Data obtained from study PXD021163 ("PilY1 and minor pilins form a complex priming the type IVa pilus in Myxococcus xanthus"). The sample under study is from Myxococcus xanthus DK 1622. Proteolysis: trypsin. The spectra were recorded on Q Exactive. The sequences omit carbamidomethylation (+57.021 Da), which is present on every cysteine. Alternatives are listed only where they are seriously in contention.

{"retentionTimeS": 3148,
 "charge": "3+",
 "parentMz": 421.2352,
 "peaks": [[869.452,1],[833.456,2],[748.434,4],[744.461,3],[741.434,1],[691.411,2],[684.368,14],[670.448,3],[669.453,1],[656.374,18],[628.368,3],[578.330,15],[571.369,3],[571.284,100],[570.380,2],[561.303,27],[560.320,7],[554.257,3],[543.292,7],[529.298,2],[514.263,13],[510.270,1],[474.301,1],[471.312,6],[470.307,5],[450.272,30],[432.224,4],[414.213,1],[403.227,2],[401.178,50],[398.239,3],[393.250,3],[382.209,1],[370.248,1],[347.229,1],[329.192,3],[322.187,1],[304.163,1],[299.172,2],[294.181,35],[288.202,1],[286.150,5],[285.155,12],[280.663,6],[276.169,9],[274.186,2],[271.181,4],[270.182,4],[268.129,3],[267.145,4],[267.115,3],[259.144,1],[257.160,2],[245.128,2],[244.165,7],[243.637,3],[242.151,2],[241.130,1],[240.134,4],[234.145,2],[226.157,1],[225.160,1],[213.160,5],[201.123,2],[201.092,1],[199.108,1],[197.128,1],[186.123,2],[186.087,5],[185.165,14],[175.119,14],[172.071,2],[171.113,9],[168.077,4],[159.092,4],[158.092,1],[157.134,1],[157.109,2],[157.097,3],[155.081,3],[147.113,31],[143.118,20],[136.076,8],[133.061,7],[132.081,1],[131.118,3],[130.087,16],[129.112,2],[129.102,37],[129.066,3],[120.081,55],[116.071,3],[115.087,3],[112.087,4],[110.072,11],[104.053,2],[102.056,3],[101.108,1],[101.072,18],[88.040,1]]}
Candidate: REDLGLQGVFK - confident, 99%
Modified residues: none
Calculated monoisotopic mass: 1260.6826 Da
Share of listed intensity explained: 74%
Bonds covered: 9 of 10
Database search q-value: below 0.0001
From protein: DNA-directed RNA polymerase subunit beta (rpoB, Q1D7U3)
Protein positions: 48-58
Taxon: Myxococcus xanthus
Observed mass: 1260.684 Da
Fragment annotation: {"571.284": "b5", "120.081": "Imm-F", "401.178": "b3", "129.102": "y1-H2O", "294.181": "y2", "147.113": "y1", "450.272": "y4", "561.303": "y5-NH3", "143.118": "int. LG-CO", "656.374": "a6", "101.072": "Imm-Q", "130.087": "y1-NH3", "578.330": "y5", "684.368": "b6", "514.263": "b4", "285.155": "int. QGV", "276.169": "y2-H2O", "171.113": "int. LG", "543.292": "a5", "286.150": "b2", "186.087": "int. QG", "748.434": "y7", "432.224": "int. QGVF", "112.087": "Imm-R-NH3", "102.056": "Imm-E", "393.250": "y3", "554.257": "b5-NH3", "398.239": "int. LQGV", "157.097": "int. GV", "242.151": "int. LQ", "691.411": "y6", "129.112": "a1", "299.172": "int. GLQ", "304.163": "int. GVF", "869.452": "b8", "88.040": "Imm-D", "158.092": "int. QG-CO", "197.128": "y3 2+", "101.108": "Imm-K", "201.092": "b3 2+"}